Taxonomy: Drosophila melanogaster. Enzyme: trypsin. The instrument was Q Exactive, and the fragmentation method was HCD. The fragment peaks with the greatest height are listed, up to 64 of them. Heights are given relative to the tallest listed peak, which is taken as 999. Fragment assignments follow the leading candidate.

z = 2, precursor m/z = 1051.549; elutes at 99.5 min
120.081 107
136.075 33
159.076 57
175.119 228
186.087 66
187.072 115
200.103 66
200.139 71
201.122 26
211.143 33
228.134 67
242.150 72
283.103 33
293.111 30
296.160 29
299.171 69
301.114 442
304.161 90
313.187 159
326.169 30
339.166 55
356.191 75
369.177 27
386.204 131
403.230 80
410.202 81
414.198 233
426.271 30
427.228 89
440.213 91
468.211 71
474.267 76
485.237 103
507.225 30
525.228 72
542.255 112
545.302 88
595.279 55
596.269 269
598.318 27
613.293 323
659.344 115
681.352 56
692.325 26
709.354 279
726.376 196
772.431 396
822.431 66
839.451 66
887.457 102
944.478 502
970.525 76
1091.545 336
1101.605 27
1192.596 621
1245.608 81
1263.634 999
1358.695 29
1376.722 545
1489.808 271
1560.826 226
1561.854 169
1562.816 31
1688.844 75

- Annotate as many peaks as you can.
  1263.634 [y12], 1192.596 [y11], 1376.722 [y13], 944.478 [y9], 301.114 [b3], 772.431 [y7], 1091.545 [y10], 613.293 [b6], 709.354 [b7-17], 1489.808 [y14], 596.269 [b6-17], 414.198 [b4], 175.119 [y1], 1560.826 [y15], 726.376 [b7], 313.187 [int. LQA], 386.204 [y3-17], 187.072 [b2], 659.344 [y6], 542.255 [b5], 120.081 [imm F], 887.457 [y8], 304.161 [y2], 427.228 [int. ANLQ], 545.302 [y5], 403.230 [y3], 474.267 [y4], 356.191 [int. NLQ], 525.228 [b5-17], 242.150 [int. LQ], 200.139 [int. NL-28], 299.171 [int. ANL], 228.134 [int. NL], 822.431 [b8-17], 186.087 [int. AN], 200.103 [int. QA], 159.076 [a2], 595.279 [b6-18], 283.103 [b3-18], 426.271 [int. LQAL], 1358.695 [y13-18]

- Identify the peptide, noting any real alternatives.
  1) DANLQALIATFGDINAAVER (99%)

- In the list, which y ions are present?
  y1, y2, y3, y4, y5, y6, y7, y8, y9, y10, y11, y12, y13, y14 and y15.